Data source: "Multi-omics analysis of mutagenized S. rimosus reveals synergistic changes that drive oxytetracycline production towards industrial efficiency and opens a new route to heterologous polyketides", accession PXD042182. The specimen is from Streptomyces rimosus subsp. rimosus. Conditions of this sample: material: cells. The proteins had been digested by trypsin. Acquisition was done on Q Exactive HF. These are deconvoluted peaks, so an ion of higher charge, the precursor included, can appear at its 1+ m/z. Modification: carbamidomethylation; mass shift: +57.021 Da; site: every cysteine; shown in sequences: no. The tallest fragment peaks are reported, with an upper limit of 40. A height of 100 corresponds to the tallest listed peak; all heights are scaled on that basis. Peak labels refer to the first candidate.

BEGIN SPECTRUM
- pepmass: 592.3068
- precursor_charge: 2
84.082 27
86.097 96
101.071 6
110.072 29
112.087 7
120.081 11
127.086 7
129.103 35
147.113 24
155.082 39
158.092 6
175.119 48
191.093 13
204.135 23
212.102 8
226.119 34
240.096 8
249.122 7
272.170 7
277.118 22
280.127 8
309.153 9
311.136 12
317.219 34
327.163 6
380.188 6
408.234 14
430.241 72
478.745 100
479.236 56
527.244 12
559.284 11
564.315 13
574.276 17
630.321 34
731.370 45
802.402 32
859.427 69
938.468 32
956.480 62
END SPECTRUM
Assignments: 175.119 is y1 | 430.241 is y4 | 559.284 is y5 | 630.321 is y6 | 731.370 is y7 | 802.402 is y8 | 859.427 is y9 | 956.480 is y10 | 478.745 is y10 2+ | 158.092 is y1-NH3 | 938.468 is y10-H2O | 127.086 is int. PG-CO | 155.082 is int. PG | 226.119 is int. PGA | 527.244 is int. PGATAE | 86.097 is imm(L/I) | 112.087 is imm(R-NH3)
Best hit: GGIPGATAEPGTR
P(correct): 99%
Other contenders: none close
Mods: none | Precursor error: -0.2 ppm | Matched intensity: 64% | Backbone bonds with an ion: 8 of 12 | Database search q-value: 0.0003 | From protein: SnoaL-like polyketide cyclase (SRIMR7_00815, A0ABY3YTF7) | Protein positions: 87-99 | Species: Streptomyces rimosus | Precursor neutral mass: 1182.599 Da | Residues whose order the peaks leave open: G1-I3, P10-T12